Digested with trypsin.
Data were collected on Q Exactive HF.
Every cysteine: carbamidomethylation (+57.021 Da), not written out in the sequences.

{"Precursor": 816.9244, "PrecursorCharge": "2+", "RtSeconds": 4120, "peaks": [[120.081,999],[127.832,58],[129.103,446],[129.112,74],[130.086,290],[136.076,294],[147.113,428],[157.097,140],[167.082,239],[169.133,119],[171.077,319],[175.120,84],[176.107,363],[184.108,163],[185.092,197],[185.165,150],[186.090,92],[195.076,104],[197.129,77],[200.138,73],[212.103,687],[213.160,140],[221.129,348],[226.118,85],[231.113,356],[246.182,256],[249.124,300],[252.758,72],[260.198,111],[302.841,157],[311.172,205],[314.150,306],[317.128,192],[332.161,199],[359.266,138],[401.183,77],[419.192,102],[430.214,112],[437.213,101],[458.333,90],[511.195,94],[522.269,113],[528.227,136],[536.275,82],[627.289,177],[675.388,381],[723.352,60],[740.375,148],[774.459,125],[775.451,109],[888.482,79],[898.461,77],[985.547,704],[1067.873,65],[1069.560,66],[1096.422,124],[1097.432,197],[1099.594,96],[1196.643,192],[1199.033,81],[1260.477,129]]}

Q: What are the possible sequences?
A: FTTSPNPNVGCVIVK, 0.99

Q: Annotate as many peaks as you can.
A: 120.081 is imm(F) | 985.547 is y9+ | 212.103 is PN internal | 129.103 is y1-H2O+ | 147.113 is y1+ | 675.388 is y6+ | 231.113 is b2-H2O+ | 221.129 is a2+ | 249.124 is b2+ | 130.086 is y1-NH3+ | 246.182 is y2+ | 167.082 is SP-H2O internal | 311.172 is PNV internal | 332.161 is b3-H2O+ | 185.092 is SP internal | 317.128 is VGC internal | 1196.643 is y11+ | 627.289 is PNVGCV internal | 184.108 is PN-CO internal | 185.165 is VI-CO internal | 213.160 is VI internal | 157.097 is VG internal | 359.266 is y3+ | 528.227 is PNVGC internal | 774.459 is y7+ | 522.269 is PNPNV internal | 430.214 is GCVI internal | 419.192 is b4-H2O+ | 1099.594 is y10+ | 458.333 is y4+

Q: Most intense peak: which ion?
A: The peak at m/z 120.081 is assigned to imm(F), which represents the immonium ion of phenylalanine.

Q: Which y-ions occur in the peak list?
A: y1, y2, y3, y4, y6, y7, y9, y10 and y11.

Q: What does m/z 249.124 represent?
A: m/z 249.124: b2+, the first 2 residues (FT), charge 1+.

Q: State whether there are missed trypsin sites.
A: None were missed.